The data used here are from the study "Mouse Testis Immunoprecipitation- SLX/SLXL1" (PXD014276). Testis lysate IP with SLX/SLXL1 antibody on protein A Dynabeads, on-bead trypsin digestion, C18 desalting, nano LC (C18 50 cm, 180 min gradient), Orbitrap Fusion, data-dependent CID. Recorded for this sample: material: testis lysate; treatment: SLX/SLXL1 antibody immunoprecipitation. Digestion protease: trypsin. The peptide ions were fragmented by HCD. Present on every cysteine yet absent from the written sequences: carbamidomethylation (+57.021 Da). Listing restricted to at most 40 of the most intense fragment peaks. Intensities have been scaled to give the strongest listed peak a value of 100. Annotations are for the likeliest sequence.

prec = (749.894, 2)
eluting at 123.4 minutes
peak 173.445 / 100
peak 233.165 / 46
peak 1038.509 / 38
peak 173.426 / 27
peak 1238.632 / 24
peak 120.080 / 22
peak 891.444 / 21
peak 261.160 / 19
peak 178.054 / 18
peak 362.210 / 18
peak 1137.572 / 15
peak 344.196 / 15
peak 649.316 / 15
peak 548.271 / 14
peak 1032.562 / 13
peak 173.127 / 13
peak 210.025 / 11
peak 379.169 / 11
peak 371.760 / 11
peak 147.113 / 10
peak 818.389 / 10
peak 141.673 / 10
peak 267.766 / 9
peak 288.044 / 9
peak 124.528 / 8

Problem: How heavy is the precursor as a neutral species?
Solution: The m/z less the proton mass (1.00728), all multiplied by 2, is 1497.773 Da.

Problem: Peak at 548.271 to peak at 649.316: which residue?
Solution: Taking the difference yields 101.045, in agreement with threonine (T), residue mass 101.048.

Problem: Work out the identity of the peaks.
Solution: 233.165 a2; 1038.509 y9; 1238.632 y11; 120.080 immonium F; 891.444 y8; 261.160 b2; 362.210 b3; 1137.572 y10; 344.196 b3-18; 649.316 y6; 548.271 y5; 147.113 y1

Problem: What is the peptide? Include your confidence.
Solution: FITVFELTNSAEK (prob. 0.99)